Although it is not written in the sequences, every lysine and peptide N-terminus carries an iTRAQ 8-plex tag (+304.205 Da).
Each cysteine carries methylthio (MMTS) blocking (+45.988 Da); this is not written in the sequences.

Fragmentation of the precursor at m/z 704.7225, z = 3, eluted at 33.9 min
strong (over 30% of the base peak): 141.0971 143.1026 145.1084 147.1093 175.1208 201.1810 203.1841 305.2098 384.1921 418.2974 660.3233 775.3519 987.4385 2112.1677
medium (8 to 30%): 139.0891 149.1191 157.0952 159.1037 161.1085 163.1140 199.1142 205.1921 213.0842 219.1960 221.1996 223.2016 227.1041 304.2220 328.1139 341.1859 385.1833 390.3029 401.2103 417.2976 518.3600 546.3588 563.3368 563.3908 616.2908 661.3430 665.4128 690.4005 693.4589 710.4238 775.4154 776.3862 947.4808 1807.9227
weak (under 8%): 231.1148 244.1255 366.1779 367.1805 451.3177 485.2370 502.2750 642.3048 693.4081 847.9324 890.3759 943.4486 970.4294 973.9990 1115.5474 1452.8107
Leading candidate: IQFKPDDGTTPER 0.99
Molecular formula: C79[13C]14H150N24[15N]2O29; Mass error: -0.7 ppm; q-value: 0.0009; Protein match: Far upstream element-binding protein 1 (FUBP1, Q96AE4); Neutral mass: 2111.146 Da
Labelled peaks: y1 at 175.12 | tag ion at 305.21 | int. PDD at 328.11 | y3-NH3 at 384.19 | a1 at 390.30 | y3 at 401.21 | b1 at 418.30 | y4-NH3 at 485.24 | a2 at 518.36 | b2 at 546.36 | y6-H2O at 642.30 | y6 at 660.32 | a3 at 665.41 | b3 at 693.41 | y7 at 775.35 | y12++ at 847.93 | y8 at 890.38 | y9-NH3 at 970.43 | y9 at 987.44 | b7 at 1452.81

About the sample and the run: The biological material was derived from Homo sapiens. Recorded for this sample: strain: Calu-3; material: cells. Proteolysis was carried out with trypsin. Recorded on TripleTOF 5600.